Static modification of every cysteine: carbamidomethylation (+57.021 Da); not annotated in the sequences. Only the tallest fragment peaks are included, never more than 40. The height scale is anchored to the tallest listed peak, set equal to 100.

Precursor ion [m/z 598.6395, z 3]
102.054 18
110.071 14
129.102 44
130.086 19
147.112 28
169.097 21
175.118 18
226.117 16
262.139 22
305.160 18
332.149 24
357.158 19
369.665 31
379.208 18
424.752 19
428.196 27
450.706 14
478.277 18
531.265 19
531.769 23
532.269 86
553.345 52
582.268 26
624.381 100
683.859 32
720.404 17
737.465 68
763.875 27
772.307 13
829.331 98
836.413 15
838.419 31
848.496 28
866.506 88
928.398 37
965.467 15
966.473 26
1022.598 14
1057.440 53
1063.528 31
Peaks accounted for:
mz,ion
624.38,y_6
829.33,b_8
866.51,y_8
737.47,y_7
1057.44,b_10
553.35,y_5
129.10,y_1-H2O
928.40,b_9
683.86,y_13^2
147.11,y_1
848.50,y_8-H2O
428.20,b_4
763.88,y_14^2
169.10,b_2
424.75,y_8-H2O^2
130.09,y_1-NH3
357.16,internal-PVC
102.05,immonium E
379.21,internal-IAGH
110.07,immonium H
1022.60,y_10
772.31,b_7
Peptide call: APVCPSCGVEIAGHLVK
Est. probability: 99%
Formula: C77H128N22O23S2 | Error: +0.1 ppm | Explained intensity: 65% | Cleavages seen: 10 of 16 | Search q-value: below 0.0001 | Order not fixed by the main ion series: A1-P2, P5-C7, G13-V16

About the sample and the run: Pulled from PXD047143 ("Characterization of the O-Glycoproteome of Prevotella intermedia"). This one is from Prevotella intermedia ATCC 25611 = DSM 20706. The sample: strain: ATCC 25611. Enzyme: trypsin. Instrument | Orbitrap Fusion Lumos.